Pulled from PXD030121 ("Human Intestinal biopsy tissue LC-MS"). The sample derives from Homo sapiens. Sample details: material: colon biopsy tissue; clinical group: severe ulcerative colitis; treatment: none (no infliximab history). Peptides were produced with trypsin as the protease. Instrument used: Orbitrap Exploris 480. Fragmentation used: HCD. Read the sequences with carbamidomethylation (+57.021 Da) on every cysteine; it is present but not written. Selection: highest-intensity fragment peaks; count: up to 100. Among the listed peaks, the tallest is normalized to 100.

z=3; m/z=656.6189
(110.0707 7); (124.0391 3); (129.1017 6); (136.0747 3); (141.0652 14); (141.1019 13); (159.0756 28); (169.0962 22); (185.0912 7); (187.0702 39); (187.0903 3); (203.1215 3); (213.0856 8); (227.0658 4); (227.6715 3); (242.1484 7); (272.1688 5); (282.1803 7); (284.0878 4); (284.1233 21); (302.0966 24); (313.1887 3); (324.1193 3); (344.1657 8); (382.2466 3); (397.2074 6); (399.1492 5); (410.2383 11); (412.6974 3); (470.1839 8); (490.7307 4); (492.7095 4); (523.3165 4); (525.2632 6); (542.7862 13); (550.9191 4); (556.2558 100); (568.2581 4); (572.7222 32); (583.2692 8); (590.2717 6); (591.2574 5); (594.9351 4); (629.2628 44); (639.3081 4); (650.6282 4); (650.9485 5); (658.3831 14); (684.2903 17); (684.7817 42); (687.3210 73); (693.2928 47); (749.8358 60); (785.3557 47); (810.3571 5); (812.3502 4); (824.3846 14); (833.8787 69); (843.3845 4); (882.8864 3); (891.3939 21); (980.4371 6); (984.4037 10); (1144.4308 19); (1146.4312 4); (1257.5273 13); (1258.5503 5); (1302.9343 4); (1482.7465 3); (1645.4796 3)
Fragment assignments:
  110.0707 H immonium
  141.1019 int PA-CO
  159.0756 a2
  169.0962 int PA
  185.0912 int DP-CO
  187.0702 b2
  213.0856 int DP
  242.1484 int LQ
  272.1688 y2
  282.1803 int PAL
  284.0878 b3-H2O
  284.1233 int DPA
  302.0966 b3
  344.1657 y6++
  397.2074 int DPAL
  399.1492 b4
  410.2383 int PALQ
  412.6974 y7++
  470.1839 b5
  492.7095 y8++
  556.2558 y14+++
  572.7222 y9++
  583.2692 b6
  590.2717 y5
  629.2628 y10++
  650.9485 prec-NH3+++
  684.2903 y11-H2O++
  684.7817 y11-NH3++
  687.3210 y6
  693.2928 y11++
  749.8358 y12++
  785.3557 y13++
  824.3846 y7
  833.8787 y14++
  882.8864 y15-NH3++
  891.3939 y15++
  984.4037 y8
  1144.4308 y9
  1257.5273 y10
Rank 1: GEDPALQICCHPGCTPR
How sure: 99%
Modifications: only the fixed ones
Calculated monoisotopic mass: 1966.8448 Da
Precursor mass error: -5.0 ppm
Explained intensity: 85%
Cleavages seen: 12 of 16
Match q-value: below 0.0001
Protein: Arylsulfatase A (ARSA, P15289)
Position in protein: 480-496
Species: Homo sapiens